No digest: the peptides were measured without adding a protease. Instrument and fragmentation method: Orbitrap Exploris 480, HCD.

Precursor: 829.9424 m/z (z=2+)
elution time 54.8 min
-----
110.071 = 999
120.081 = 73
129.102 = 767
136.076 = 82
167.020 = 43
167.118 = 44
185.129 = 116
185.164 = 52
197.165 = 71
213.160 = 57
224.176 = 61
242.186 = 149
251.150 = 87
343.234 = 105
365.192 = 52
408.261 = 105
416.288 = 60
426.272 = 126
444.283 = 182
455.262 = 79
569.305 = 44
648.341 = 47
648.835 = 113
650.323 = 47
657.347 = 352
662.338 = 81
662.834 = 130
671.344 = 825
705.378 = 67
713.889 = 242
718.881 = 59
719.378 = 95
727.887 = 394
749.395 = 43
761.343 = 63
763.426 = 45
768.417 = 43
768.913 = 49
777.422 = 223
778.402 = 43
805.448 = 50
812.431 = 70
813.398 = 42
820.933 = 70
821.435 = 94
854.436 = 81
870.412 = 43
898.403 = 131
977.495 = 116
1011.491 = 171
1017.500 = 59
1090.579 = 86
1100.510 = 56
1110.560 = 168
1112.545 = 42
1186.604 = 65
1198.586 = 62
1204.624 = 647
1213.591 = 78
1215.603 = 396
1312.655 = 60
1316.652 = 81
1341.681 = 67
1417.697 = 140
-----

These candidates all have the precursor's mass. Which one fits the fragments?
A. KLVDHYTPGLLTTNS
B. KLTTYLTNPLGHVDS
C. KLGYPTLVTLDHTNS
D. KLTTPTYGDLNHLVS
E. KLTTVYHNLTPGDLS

D: KLTTPTYGDLNHLVS. b and y ions matched: 4 for A, 7 for B, 3 for C, 18 for D and 7 for E.

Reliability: 99%
Interpreted peaks: 455.262 y4+, 569.305 y5+ +N, 854.436 y8+ +GDL, 1017.500 y9+ +Y, 1215.603 y11+ +PT, 1316.652 y12+ +T, 1417.697 y13+ +T, 242.186 b2+ +KL, 343.234 b3+ +T, 444.283 b4+ +T, 805.448 b7+ +PTY, 977.495 b9+ +GD, 1090.579 b10+ +L, 1204.624 b11+ +N, 1341.681 b12+ +H, 671.344 b12++, 727.887 b13++ +L, 777.422 b14++ +V, 1198.586 y11-NH3+, 224.176 b2-H2O+, 426.272 b4-H2O+, 1186.604 b11-H2O+, 662.338 b12-H2O++, 662.834 b12-NH3++, 718.881 b13-H2O++, 719.378 b13-NH3++, 768.417 b14-H2O++, 768.913 b14-NH3++, 416.288 a4+, 820.933 precursor-H2O++, 821.435 precursor-NH3++, 185.164 int(LV-CO), 213.160 int(LV), 251.150 int(HL), 365.192 int(LNH), 110.071 immonium H, 136.076 immonium Y